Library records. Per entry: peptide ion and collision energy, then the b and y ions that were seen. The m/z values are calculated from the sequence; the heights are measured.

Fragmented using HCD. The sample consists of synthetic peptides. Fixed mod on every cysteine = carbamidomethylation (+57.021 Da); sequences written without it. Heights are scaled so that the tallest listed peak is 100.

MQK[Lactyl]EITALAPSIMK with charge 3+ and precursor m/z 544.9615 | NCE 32
147.113=42 [y1]
260.106=22 [b2]
295.136=22 [b4++]
351.678=1 [b5++]
402.202=70 [b6++]
437.721=15 [b7++]
460.222=55 [b3]
494.263=8 [b8++]
529.781=2 [b9++]
587.331=18 [y11++]
589.265=100 [b4]
646.359=4 [y6]
678.366=1 [b12++]
702.349=69 [b5]
803.397=47 [b6]
874.434=92 [b7]
987.518=14 [b8]
1044.612=1 [y10]
1058.555=7 [b9]

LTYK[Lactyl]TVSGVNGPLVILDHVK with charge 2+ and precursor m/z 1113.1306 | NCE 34
147.113=18 [y1]
215.139=31 [b2]
383.240=84 [y3]
498.267=44 [y4]
578.318=38 [b4]
611.351=55 [y5]
724.435=67 [y6]
1090.662=61 [y10]
1204.705=71 [y11]
1303.773=18 [y12]
1360.795=71 [y13]
1402.758=76 [b13]
1447.827=100 [y14]
1546.895=41 [y15]
1647.943=41 [y16]

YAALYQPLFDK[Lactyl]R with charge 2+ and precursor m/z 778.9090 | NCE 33
175.119=7 [y1]
235.108=39 [b2]
306.145=53 [b3]
375.235=42 [y2]
419.229=10 [b4]
424.237=2 [y6++]
490.262=5 [y3]
582.292=2 [b5]
637.330=4 [y4]
710.351=2 [b6]
750.414=4 [y5]
847.467=100 [y6]
975.526=26 [y7]
1138.589=48 [y8]
1251.673=11 [y9]
1322.710=8 [y10]
1393.747=2 [y11]

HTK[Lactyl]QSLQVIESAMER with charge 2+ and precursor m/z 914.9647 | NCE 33
175.119=66 [y1]
239.114=82 [b2]
304.162=5 [y2]
435.202=6 [y3]
439.230=17 [b3]
506.239=6 [y4]
567.289=20 [b4]
593.271=33 [y5]
654.321=10 [b5]
722.314=31 [y6]
767.405=9 [b6]
835.398=47 [y7]
895.463=14 [b7]
934.466=40 [y8]
994.532=16 [b8]
1062.525=45 [y9]
1107.616=6 [b9]
1175.609=34 [y10]
1236.658=7 [b10]
1262.641=78 [y11]
1390.699=67 [y12]
1525.768=3 [b13]
1590.816=100 [y13]
1691.863=40 [y14]

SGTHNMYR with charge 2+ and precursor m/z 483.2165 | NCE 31
145.061=12 [b2]
175.119=29 [y1]
246.108=7 [b3]
338.182=20 [y2]
360.666=100 [y5++]
383.167=5 [b4]
411.190=25 [y6++]
439.701=8 [y7++]
469.223=27 [y3]
497.210=7 [b5]
583.266=88 [y4]
628.251=5 [b6]
720.325=46 [y5]
791.314=5 [b7]
821.372=4 [y6]
878.394=2 [y7]

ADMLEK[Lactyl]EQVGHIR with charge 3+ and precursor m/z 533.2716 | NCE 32
175.119=80 [y1]
187.071=66 [b2]
288.203=25 [y2]
318.112=34 [b3]
425.262=14 [y3]
431.196=1 [b4]
482.283=69 [y4]
519.788=38 [y8++]
581.352=43 [y5]
584.309=41 [y9++]
587.276=3 [b10++]
640.852=42 [y10++]
655.806=4 [b11++]
706.372=16 [y11++]
709.410=38 [y6]
712.348=2 [b12++]
760.355=1 [b6]
763.885=10 [y12++]
838.453=100 [y7]
1038.569=19 [y8]
1167.612=10 [y9]

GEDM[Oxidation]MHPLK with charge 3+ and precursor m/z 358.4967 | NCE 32
147.113=71 [y1]
179.128=21 [y3++]
187.071=49 [b2]
247.658=8 [y4++]
260.197=11 [y2]
302.098=4 [b3]
313.178=11 [y5++]
357.250=100 [y3]
386.696=10 [y6++]
444.209=49 [y7++]
494.309=17 [y4]
508.731=1 [y8++]
625.349=29 [y5]
717.233=1 [b6]
772.384=1 [y6]
814.286=1 [b7]

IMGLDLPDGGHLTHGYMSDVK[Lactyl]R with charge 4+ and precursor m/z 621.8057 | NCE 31
175.119=71 [y1]
245.132=14 [b2]
302.153=17 [b3]
338.685=3 [y5++]
343.167=1 [y8+++]
375.235=4 [y2]
460.231=6 [y11+++]
474.303=11 [y3]
514.247=3 [y8++]
530.264=8 [b5]
543.932=2 [y14+++]
582.274=3 [y15+++]
582.777=1 [y9++]
589.330=4 [y4]
603.620=4 [b17+++]
614.625=44 [y16+++]
633.301=2 [y10++]
643.348=3 [b6]
676.362=14 [y5]
728.357=4 [y19+++]
747.364=1 [y20+++]
758.372=11 [y12++]
786.883=3 [y13++]
807.403=10 [y6]
815.394=29 [y14++]
872.907=14 [y15++]
921.434=100 [y16++]
977.976=4 [y17++]
1027.488=10 [y8]
1035.489=3 [y18++]
1120.542=1 [y20++]
1164.547=5 [y9]
1265.594=3 [y10]
1378.678=1 [y11]

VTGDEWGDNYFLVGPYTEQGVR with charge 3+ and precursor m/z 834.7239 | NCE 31
175.119=21 [y1]
201.123=12 [b2]
258.145=1 [b3]
274.187=1 [y2]
331.209=9 [y3]
373.172=4 [b4]
459.267=19 [y4]
475.241=46 [y8++]
502.214=6 [b5]
503.751=16 [y9++]
588.310=22 [y5]
688.294=7 [b6]
689.358=39 [y6]
745.315=5 [b7]
852.421=29 [y7]
860.342=5 [b8]
949.474=84 [y8]
974.385=6 [b9]
1006.495=100 [y9]
1065.500=1 [y18++]
1105.564=33 [y10]
1137.448=30 [b10]
1218.648=17 [y11]
1284.517=13 [b11]
1365.716=2 [y12]
1397.601=10 [b12]
1528.779=3 [y13]